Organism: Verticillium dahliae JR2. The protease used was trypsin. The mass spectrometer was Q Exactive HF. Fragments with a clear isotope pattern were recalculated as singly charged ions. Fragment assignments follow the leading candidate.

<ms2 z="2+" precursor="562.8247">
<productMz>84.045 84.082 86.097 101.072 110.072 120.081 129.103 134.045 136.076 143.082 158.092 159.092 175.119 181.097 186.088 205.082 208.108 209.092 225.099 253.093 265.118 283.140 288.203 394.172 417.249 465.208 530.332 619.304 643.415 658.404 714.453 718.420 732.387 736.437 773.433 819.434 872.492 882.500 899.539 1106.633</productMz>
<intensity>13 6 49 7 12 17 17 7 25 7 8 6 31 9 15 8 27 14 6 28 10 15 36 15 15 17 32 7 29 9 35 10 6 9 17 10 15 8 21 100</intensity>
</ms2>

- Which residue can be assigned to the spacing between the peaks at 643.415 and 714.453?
  The spacing comes out at 71.038. That corresponds to alanine (A), residue mass 71.037.

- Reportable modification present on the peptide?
  None.

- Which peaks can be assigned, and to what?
  175.119 y1; 288.203 y2; 417.249 y3; 530.332 y4; 643.415 y5; 714.453 y6; 899.539 y8; 283.140 b3; 158.092 y1-NH3; 882.500 y8-NH3; 208.108 b2-H2O; 209.092 b2-NH3; 394.172 b4-NH3; 465.208 b5-NH3; 819.434 b8-H2O; 101.072 a1; 186.088 int(GQ); 84.045 imm E-H2O; 86.097 imm L/I

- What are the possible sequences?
  QPGQALLELR
Probability: 0.99

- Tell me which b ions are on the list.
  b3.

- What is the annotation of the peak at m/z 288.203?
  At m/z 288.203: y2, corresponding to the last 2 residues (LR), charge 1+.

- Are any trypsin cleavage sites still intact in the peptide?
  Missed cleavages: none.

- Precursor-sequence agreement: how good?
  Calculation gives m/z 562.8248, hence an error of -0.1 ppm.